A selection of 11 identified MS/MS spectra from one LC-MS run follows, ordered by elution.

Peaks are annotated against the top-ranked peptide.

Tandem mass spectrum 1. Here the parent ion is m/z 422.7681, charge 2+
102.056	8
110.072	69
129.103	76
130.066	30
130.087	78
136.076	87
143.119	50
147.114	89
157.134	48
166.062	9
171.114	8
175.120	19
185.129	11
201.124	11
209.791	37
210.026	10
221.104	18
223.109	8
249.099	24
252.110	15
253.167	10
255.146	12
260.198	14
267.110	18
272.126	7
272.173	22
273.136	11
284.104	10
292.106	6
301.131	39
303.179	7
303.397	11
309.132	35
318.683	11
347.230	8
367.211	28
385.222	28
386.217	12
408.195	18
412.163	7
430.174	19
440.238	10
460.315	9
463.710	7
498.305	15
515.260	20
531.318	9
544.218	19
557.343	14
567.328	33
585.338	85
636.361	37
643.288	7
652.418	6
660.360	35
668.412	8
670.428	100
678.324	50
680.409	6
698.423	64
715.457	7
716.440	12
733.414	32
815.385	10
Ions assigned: 129.103 y(1)-18, 130.087 y(1)-17, 147.114 y(1), 253.167 b(2)-17, 260.198 y(2), 347.230 y(3), 367.211 b(3)-18, 385.222 b(3), 460.315 y(4), 498.305 b(4), 557.343 a(5), 567.328 b(5)-18, 585.338 b(5), 670.428 a(6), 680.409 b(6)-18, 698.423 b(6)
Sequence: IRDISLK 0.95
Likely also present: GLYSNPPVHGAR (3+), giving 171.114 b(2), 175.120 y(1), 303.179 y(3), 440.238 y(4), 636.361 y(6), 733.414 y(7)

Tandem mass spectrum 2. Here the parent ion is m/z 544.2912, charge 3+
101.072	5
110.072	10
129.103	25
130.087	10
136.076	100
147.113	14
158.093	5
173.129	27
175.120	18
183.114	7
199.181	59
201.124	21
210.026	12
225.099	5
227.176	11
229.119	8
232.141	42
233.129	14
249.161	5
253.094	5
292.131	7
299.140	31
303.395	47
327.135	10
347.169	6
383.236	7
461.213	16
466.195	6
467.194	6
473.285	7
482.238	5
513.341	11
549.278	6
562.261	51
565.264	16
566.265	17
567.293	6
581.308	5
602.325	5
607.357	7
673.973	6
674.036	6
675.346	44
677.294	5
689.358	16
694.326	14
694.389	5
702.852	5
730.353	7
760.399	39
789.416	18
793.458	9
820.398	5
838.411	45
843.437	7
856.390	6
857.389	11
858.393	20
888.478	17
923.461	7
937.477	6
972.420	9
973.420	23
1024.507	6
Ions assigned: 110.072 imm H, 136.076 imm Y, 158.093 y(1)-17, 175.120 y(1), 199.181 a(2), 225.099 HS internal, 227.176 b(2), 232.141 y(2), 253.094 DH internal, 347.169 y(3), 461.213 y(4), 562.261 y(5), 607.357 b(5), 675.346 y(6), 694.326 y(12)-17^2, 694.389 b(6), 702.852 y(12)^2, 793.458 b(7), 820.398 y(7)-18, 838.411 y(7), 937.477 y(8), 1024.507 y(9)
Sequence: LIKDHSVYLTNDGR 0.99

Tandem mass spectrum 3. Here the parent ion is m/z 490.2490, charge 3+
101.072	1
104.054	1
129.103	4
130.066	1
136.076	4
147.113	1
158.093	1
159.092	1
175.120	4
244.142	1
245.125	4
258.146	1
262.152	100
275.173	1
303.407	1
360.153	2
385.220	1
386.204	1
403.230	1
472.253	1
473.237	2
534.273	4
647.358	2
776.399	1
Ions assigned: 101.072 imm Q, 104.054 imm M, 129.103 y(1)-18, 136.076 imm Y, 147.113 y(1), 159.092 imm W, 258.146 y(2)-17, 275.173 y(2), 385.220 y(3)-18, 386.204 y(3)-17, 403.230 y(3), 534.273 y(4), 647.358 y(5), 776.399 y(6)
Sequence: YKWSQEIMQQK 0.90

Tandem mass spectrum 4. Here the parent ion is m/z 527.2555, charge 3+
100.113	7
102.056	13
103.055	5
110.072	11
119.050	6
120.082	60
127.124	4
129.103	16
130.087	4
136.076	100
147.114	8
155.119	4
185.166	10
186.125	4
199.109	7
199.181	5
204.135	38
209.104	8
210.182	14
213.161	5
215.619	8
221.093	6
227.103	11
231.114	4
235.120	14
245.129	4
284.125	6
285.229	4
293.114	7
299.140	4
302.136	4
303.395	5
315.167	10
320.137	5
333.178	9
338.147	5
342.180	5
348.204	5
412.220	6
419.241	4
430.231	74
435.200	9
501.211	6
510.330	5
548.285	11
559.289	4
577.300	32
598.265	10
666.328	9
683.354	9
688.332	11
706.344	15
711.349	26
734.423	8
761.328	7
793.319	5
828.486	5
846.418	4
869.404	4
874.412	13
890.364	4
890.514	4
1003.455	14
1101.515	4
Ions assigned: 102.056 imm E, 110.072 imm H, 120.082 imm F, 129.103 y(1)-18, 130.087 y(1)-17, 136.076 imm Y, 147.114 y(1), 186.125 y(2)-18, 199.109 PE-28 internal, 204.135 y(2), 209.104 HA internal, 215.619 y(4)^2, 227.103 PE internal, 235.120 PH internal, 245.129 FP internal, 284.125 PEG internal, 293.114 EY internal, 315.167 y(3)-18, 320.137 HAE-18 internal, 333.178 y(3), 338.147 HAE internal, 348.204 b(3), 412.220 y(4)-18, 419.241 b(4), 430.231 y(4), 435.200 PHAE internal, 501.211 HAEY internal, 548.285 b(5), 559.289 y(5)-18, 577.300 y(5), 598.265 PHAEY internal, 683.354 a(6), 688.332 y(6)-18, 706.344 y(6), 711.349 b(6), 761.328 PHAEYY internal, 846.418 a(7), 869.404 y(7), 874.412 b(7), 1003.455 b(8)
Sequence: LPHAEYYEFPEGK 0.99

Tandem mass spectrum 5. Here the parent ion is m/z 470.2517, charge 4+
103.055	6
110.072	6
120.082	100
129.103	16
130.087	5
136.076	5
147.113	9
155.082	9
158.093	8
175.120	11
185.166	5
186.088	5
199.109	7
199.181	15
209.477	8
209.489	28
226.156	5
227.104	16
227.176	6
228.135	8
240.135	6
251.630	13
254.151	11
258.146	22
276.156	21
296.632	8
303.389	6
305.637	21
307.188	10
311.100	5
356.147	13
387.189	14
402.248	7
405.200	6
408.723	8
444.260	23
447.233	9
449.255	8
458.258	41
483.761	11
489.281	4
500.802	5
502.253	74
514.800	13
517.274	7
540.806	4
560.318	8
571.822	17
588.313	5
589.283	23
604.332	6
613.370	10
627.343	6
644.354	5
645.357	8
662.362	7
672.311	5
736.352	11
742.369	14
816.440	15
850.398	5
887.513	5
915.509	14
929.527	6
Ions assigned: 120.082 imm F, 129.103 y(1)-18, 130.087 y(1)-17, 147.113 y(1), 155.082 PG internal, 199.109 TP internal, 227.104 PE internal, 228.135 LN internal, 251.630 y(4)^2, 254.151 PGV internal, 258.146 y(2)-18, 276.156 y(2), 356.147 PEE internal, 387.189 y(3)-18, 405.200 y(3), 408.723 b(7)^2, 449.255 b(8)-18^2, 458.258 b(8)^2, 502.253 y(4), 514.800 b(9)^2, 571.822 b(10)^2, 589.283 y(5), 644.354 b(5)-18, 645.357 b(11)^2, 662.362 b(5), 736.352 y(6), 816.440 b(7), 850.398 y(7), 887.513 a(8), 915.509 b(8)
Sequence: KRFETPGVLNFSPEEK 0.99

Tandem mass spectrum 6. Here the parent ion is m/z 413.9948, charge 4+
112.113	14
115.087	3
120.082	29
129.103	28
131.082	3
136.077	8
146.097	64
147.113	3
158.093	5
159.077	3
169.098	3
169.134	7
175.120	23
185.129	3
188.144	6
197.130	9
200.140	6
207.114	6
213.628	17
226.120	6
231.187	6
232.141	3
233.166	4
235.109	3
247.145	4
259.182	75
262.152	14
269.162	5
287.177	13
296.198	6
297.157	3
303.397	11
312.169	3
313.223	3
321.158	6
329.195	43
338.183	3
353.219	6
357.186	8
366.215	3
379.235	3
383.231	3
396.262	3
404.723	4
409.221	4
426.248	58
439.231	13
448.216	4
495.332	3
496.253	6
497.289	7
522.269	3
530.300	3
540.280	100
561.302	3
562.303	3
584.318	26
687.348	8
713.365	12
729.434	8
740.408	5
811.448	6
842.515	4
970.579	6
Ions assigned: 120.082 imm F, 158.093 y(1)-17, 175.120 y(1), 200.140 b(2), 213.628 y(4)^2, 232.141 y(2), 296.198 PVV internal, 312.169 y(3)-17, 329.195 y(3), 379.235 b(4)-17, 383.231 PVVS internal, 396.262 b(4), 409.221 y(4)-17, 426.248 y(4), 495.332 b(5), 497.289 y(5), 530.300 PVVSF internal, 584.318 y(6), 729.434 b(7), 740.408 y(8), 811.448 y(9), 842.515 b(8), 970.579 b(10)
Sequence: AKPVVSFIAGVSAPPGR 0.99

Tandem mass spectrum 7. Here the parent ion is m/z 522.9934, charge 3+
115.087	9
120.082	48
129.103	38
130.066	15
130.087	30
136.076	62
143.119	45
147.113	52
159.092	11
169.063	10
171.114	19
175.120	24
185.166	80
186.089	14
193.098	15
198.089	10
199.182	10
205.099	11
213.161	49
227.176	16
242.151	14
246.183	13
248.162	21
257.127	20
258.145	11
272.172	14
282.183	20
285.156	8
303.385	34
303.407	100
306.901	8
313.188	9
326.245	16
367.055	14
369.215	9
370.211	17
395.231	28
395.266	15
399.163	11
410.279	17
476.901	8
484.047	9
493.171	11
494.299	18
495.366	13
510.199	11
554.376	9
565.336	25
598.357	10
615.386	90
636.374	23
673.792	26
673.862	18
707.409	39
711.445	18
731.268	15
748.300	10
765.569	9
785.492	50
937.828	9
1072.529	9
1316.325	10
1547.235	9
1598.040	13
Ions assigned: 129.103 y(1)-18, 130.087 y(1)-17, 147.113 y(1), 185.166 a(2), 186.089 GAG internal, 213.161 b(2), 242.151 AGI internal, 246.183 y(2), 257.127 GQA internal, 258.145 VTG internal, 313.188 QAL internal, 326.245 b(3), 370.211 IGQA internal, 598.357 y(6)-17, 615.386 y(6), 711.445 b(8), 785.492 y(8)
Sequence: VILVTGAGAGIGQALVK 0.90

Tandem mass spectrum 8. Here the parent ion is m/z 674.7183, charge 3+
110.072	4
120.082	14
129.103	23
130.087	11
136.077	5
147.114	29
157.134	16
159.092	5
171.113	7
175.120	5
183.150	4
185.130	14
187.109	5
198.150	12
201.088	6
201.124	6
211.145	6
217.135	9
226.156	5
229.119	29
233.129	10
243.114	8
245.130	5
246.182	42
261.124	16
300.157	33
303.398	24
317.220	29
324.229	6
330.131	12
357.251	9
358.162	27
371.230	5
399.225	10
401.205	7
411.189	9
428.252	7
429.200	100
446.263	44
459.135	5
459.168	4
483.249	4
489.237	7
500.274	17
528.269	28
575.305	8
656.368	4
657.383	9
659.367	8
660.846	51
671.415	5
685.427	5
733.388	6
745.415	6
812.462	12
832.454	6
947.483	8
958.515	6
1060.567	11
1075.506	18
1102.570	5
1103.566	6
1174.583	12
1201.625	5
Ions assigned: 110.072 imm H, 129.103 y(1)-18, 130.087 y(1)-17, 136.077 imm Y, 147.114 y(1), 157.134 a(2), 185.130 b(2), 187.109 y(2)-17, 300.157 b(3), 317.220 y(3), 324.229 PLI internal, 371.230 a(4), 399.225 b(4), 428.252 EKLG internal, 671.415 y(6), 812.462 y(14)^2, 1201.625 y(10)
Sequence: ALDVPLIVTEHYPEKLGK 0.90

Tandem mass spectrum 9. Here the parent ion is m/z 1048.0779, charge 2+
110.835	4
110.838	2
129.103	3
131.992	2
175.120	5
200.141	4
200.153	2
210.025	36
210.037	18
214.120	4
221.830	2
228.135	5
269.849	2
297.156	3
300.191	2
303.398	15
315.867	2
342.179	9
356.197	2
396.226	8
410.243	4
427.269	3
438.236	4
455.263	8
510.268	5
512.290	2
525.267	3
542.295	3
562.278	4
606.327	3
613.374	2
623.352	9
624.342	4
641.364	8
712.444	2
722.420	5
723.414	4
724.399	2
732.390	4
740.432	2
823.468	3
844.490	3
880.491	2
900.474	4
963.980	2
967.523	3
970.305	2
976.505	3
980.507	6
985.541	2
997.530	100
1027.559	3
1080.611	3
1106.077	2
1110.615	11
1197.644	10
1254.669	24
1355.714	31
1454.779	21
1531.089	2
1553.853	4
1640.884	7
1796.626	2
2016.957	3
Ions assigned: 175.120 y(1), 200.141 a(3), 214.120 VN internal, 228.135 b(3), 300.191 ISV internal, 342.179 b(4), 356.197 VQQ internal, 427.269 a(5), 438.236 b(5)-17, 455.263 b(5), 525.267 b(6)-17, 542.295 b(6), 562.278 y(4), 613.374 a(7), 623.352 b(7)-18, 624.342 b(7)-17, 641.364 b(7), 722.420 b(8)-18, 723.414 b(8)-17, 732.390 y(6), 740.432 b(8), 823.468 b(9)-18, 880.491 b(10)-18, 900.474 y(8), 967.523 b(11)-18, 980.507 y(9)-17, 985.541 b(11), 997.530 y(9), 1080.611 b(12)-18, 1110.615 y(10), 1197.644 y(11), 1254.669 y(12), 1355.714 y(13), 1454.779 y(14), 1553.853 y(15), 1640.884 y(16)
Sequence: AGVNISVVTGSLPPAAVQQMR 0.99

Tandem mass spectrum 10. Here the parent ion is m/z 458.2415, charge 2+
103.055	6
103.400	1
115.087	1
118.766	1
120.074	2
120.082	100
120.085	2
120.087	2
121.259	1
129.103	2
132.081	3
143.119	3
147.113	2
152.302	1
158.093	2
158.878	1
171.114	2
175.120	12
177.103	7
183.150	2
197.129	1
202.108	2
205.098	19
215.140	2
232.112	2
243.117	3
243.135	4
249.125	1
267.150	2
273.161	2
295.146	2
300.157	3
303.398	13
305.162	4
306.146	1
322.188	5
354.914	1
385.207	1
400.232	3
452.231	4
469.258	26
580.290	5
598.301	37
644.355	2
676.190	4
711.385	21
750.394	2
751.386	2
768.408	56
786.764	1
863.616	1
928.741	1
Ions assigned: 120.082 imm F, 143.119 GL-28 internal, 158.093 y(1)-17, 171.114 GL internal, 175.120 y(1), 177.103 a(2), 205.098 b(2), 215.140 LE-28 internal, 243.135 LE internal, 267.150 FF-28 internal, 295.146 FF internal, 300.157 GLE internal, 305.162 y(2)-17, 322.188 y(2), 452.231 y(3)-17, 469.258 y(3), 580.290 y(4)-18, 598.301 y(4), 711.385 y(5), 750.394 y(6)-18, 751.386 y(6)-17, 768.408 y(6)
Sequence: FGLEFFR 0.99

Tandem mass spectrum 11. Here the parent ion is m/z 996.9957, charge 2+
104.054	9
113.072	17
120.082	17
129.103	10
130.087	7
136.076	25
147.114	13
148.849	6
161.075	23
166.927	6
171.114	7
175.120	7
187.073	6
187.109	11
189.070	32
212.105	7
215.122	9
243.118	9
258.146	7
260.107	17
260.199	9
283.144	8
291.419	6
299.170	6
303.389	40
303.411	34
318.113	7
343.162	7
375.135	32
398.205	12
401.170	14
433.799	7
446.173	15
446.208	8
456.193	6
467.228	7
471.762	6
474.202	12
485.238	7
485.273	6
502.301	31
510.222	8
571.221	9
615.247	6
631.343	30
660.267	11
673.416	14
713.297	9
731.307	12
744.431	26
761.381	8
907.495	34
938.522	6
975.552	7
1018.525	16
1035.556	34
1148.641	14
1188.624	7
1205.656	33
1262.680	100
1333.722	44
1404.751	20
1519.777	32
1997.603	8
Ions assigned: 104.054 imm M, 129.103 y(1)-18, 130.087 y(1)-17, 136.076 imm Y, 147.114 y(1), 161.075 a(2), 171.114 GI internal, 187.073 AD internal, 189.070 b(2), 260.107 b(3), 260.199 y(2), 299.170 GIQ internal, 318.113 MAD internal, 375.135 b(4), 401.170 ADVD internal, 446.208 a(5), 456.193 b(5)-18, 474.202 b(5), 485.238 LENQ internal, 485.273 y(4)-17, 502.301 y(4), 571.221 b(6)-18, 631.343 y(5), 660.267 b(7), 713.297 b(8)-18, 731.307 b(8), 744.431 y(6), 907.495 y(7), 1018.525 y(8)-17, 1035.556 y(8), 1148.641 y(9), 1188.624 y(10)-17, 1205.656 y(10), 1262.680 y(11), 1333.722 y(12), 1404.751 y(13), 1519.777 y(14)
Sequence: GMADVDAAGGIQYLENQLK 0.99

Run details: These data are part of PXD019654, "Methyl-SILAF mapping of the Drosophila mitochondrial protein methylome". The sample originates from Drosophila melanogaster. Larvae grown on holidic food with light or isotope-labelled serine; total larval proteins reduced, alkylated, trypsin-digested, desalted on C18; LC-MS/MS on Q Exactive HF. The protein sample was treated with trypsin for digestion. Fragmentation: HCD.